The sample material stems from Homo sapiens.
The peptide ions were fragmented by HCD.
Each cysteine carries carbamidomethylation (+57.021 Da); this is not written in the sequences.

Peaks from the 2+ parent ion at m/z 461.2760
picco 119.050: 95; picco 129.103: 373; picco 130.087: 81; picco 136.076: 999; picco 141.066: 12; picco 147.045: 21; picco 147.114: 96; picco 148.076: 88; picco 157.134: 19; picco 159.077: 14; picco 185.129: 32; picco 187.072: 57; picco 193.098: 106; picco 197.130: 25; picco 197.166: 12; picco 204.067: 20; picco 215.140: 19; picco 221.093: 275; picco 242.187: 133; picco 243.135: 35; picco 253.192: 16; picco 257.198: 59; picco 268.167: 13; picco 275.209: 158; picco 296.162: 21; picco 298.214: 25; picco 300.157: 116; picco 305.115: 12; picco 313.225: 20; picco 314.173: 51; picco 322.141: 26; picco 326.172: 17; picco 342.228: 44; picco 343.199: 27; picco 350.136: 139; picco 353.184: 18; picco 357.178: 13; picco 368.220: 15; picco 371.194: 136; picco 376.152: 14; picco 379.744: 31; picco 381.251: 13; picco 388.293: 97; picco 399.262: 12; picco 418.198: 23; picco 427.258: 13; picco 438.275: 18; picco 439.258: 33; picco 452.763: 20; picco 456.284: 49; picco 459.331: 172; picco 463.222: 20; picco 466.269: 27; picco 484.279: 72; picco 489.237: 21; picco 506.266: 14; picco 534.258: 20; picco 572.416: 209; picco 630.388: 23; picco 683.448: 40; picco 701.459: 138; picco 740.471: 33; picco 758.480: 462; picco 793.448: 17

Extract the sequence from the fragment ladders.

A neutral mass of 920.537 Da follows from the precursor at m/z 461.2760 with charge 2+.

y ladder, starting at 19.018 for water plus a proton, read from the C-terminus:
y1 147.114: +128.096 = K
y2 275.209: +128.095 = K
y3 388.293: +113.084 = L/I
y4 459.331: +71.038 = A
y5 572.416: +113.085 = L/I
y6 701.459: +129.043 = E
y7 758.480: +57.021 = G
Last y -> MH+ (whole peptide): 163.06 = Y

Beginning at a proton (1.007), read the b ions from the N-terminus:
b2 221.093: +220.086 = possibly G + Y
b3 350.136: +129.043 = E
b4 463.222: +113.086 = L/I
b5 534.258: +71.036 = A
From the end of the b ladder to the whole peptide (MH+, less water): 369.28 = a gap, left open

The match is the peptide YGELALKK. Its calculated mass is 920.533 Da. These steps cannot tell L from I.

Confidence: firm, 99%
Annotated peaks: {"129.103": "y1-H2O", "130.087": "y1-NH3", "136.076": "Imm-Y", "147.114": "y1", "157.134": "internal LA-CO", "159.077": "internal GE-CO", "185.129": "internal LA", "187.072": "internal GE", "193.098": "a2", "215.140": "internal EL-CO", "221.093": "b2", "242.187": "internal LK", "243.135": "internal EL", "257.198": "y2-H2O", "275.209": "y2", "296.162": "internal ELA-H2O", "298.214": "internal LAL", "300.157": "internal GEL", "313.225": "internal ALK", "314.173": "internal ELA", "322.141": "a3", "342.228": "y6-H2O^2", "350.136": "b3", "371.194": "internal GELA", "379.744": "y7^2", "388.293": "y3", "427.258": "internal ELAL", "452.763": "precursor-NH3^2", "459.331": "y4", "463.222": "b4", "506.266": "a5", "534.258": "b5", "572.416": "y5", "683.448": "y6-H2O", "701.459": "y6", "740.471": "y7-H2O", "758.480": "y7"}